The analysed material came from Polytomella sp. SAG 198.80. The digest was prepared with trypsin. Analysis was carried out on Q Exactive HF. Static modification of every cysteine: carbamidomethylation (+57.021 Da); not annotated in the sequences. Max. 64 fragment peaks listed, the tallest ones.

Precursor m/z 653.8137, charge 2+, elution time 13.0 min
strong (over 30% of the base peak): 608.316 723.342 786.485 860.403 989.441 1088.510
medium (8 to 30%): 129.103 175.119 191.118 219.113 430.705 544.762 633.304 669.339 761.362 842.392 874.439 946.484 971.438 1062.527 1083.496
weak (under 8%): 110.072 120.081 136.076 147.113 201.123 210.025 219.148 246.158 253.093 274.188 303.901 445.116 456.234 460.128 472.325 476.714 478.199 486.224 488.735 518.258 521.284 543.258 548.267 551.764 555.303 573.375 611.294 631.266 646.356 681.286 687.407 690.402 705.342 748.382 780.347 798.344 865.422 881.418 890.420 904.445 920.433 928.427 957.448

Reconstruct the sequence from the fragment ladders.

Neutral precursor mass: 1305.613 Da, from m/z 653.8137 at charge 2+.

y ions in order from the C-terminus, measured from water plus a proton (19.018):
y1 175.119: +156.101 = R
y2 246.158: +71.039 = A
y4 521.284: +275.126 = a gap (could be F + Q, or K + M(+15.99), in either order)
y5 608.316: +87.032 = S
y6 723.342: +115.026 = D
y7 860.403: +137.061 = H
y8 989.441: +129.038 = E
y9 1088.510: +99.069 = V
Last y ion to whole peptide (MH+): 218.11 = a gap (could be A + F, in either order)

That gives [218.11 Da]VEHDS[275.126 Da]AR; these steps do not settle the rest.

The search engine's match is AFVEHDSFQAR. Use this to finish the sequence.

218.11 Da is AF, whose residues add up to 218.106.
275.126 Da is FQ, whose residues add up to 275.127.
Peptide mass: 1305.610 Da (calculated).

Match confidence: 99%
Ions assigned: imm H (110.072), imm F (120.081), y1 (175.119), a2 (191.118), b2 (219.113), y2 (246.158), internal HD (253.093), y7^2+ (430.705), y8-H2O^2+ (486.224), y4 (521.284), y9^2+ (544.762), y5 (608.316), y6 (723.342), y7-H2O (842.392), y7 (860.403), y8-H2O (971.438), y8 (989.441), y9 (1088.510)